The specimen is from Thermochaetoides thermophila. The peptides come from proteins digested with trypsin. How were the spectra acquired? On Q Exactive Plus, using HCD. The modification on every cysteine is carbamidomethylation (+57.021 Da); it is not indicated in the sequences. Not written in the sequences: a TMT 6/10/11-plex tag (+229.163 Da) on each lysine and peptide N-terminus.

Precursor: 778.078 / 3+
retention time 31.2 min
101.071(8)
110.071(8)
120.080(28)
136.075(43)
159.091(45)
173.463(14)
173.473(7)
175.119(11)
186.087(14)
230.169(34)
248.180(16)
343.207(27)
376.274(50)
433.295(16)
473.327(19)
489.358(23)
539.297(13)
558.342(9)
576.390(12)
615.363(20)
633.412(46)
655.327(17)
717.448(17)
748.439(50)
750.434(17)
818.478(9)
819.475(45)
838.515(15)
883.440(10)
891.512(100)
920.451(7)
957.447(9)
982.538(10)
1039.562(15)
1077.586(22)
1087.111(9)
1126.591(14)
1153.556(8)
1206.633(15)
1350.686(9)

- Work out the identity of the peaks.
  376.274 y1 +K, 489.358 y2 +L, 576.390 y3 +S, 633.412 y4 +G, 748.439 y5 +N(deam), 819.475 y6 +A, 982.538 y7 +Y, 1039.562 y8 +G, 1126.591 y9 +S, 558.342 b3 +SLQ, 615.363 b4 +G, 891.512 b6 +YL, 1077.586 b7 +W, 1206.633 b8 +E, 1350.686 b10 +SG, 186.087 int(QG), 101.071 immonium Q, 136.075 immonium Y, 159.091 immonium W, 230.169 whole tag

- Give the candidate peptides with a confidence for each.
  SLQGYLWESGYAN(deam)GSLK [confident]

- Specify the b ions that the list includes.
  b3, b4, b6, b7, b8 and b10.

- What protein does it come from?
  Enolase-phosphatase E1 (UTR4, G0S509, Chaetomium thermophilum), residues 85 to 101.

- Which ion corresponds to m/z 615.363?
  Ion: b4. m/z: 615.363. Corresponds to the first 4 residues (SLQG), charge 1+.

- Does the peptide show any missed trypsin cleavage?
  None present.